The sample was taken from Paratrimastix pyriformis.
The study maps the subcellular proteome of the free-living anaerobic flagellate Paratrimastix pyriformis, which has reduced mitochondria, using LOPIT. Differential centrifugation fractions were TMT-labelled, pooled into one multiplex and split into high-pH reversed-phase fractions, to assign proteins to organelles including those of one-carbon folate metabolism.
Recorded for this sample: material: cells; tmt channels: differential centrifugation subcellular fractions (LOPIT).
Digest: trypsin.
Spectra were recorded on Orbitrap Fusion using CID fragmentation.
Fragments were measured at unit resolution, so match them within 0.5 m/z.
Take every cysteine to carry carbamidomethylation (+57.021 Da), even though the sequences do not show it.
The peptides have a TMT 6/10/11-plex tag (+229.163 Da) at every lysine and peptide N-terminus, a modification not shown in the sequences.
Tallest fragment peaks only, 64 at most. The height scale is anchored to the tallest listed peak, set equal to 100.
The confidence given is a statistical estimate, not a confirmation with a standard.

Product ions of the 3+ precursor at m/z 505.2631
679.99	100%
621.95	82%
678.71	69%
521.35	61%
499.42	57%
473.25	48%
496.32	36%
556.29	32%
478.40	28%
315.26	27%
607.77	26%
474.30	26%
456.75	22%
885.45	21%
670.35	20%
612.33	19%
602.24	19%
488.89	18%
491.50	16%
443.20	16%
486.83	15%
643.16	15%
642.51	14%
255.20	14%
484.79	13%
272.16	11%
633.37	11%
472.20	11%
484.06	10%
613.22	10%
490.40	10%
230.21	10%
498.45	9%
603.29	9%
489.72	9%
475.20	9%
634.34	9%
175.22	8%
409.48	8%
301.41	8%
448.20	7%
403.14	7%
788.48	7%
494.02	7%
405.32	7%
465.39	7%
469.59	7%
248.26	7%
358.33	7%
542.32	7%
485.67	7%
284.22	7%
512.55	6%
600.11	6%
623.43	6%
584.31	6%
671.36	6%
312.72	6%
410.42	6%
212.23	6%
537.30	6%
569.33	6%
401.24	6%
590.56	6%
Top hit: GADRPGEQAMPR (confident, 99%)
Molecular formula: C59[13C]4H105N20[15N]O20S
Share of listed intensity explained: 45%
Residues the ladder does not order: G1-A2, G6-E7, Q8-A9
Explained peaks:
175.22	y1
255.20	y2-17
272.16	y2
315.26	b4^2+
358.33	b2
403.14	y3
443.20	y8^2+
456.75	b7^2+
473.25	b3
499.42	parent-18^3+
521.35	y9^2+
556.29	b9^2+
584.31	y5-18
602.24	y5
603.29	y5 iso1
612.33	b4-17
613.22	b4-17 iso1
621.95	b10^2+
670.35	b11^2+
788.48	y7
885.45	y8